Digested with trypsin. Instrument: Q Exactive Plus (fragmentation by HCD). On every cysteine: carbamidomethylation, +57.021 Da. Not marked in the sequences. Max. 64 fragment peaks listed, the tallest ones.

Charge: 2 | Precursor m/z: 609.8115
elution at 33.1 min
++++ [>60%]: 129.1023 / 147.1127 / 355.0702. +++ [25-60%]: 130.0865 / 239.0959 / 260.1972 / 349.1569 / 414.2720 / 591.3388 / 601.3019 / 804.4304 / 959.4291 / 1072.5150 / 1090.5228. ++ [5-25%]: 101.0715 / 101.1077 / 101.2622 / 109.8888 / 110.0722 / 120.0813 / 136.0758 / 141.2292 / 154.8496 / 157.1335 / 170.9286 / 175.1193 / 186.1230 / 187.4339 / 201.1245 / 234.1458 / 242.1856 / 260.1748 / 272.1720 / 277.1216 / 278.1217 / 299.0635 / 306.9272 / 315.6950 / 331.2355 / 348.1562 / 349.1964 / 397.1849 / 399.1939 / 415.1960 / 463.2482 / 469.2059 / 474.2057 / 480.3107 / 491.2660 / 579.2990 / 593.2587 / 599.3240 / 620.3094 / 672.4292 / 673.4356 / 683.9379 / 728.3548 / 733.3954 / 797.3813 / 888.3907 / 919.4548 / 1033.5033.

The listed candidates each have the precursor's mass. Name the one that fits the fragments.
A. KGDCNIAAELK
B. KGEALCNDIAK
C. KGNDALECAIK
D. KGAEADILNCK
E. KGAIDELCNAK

KGNDALECAIK (C). b and y ions matched to peaks: 7 for A, 7 for B, 17 for C, 5 for D and 5 for E.

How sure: 99%
Interpreted peaks: y1 147.11, y2 260.20, y3 331.24, y4 491.27, y5 620.31, y6 733.40, y7 804.43, y8 919.45, y9 1033.50, y10 1090.52, b2 186.12, b4 415.20, b6 599.32, b7 728.35, b8 888.39, b9 959.43, b10 1072.52, y1-H2O 129.10, y1-NH3 130.09, y2-H2O 242.19, b4-H2O 397.18, b5-NH3 469.21, a1 101.11, a3 272.17, precursor-NH3++ 601.30, int ALEC 474.21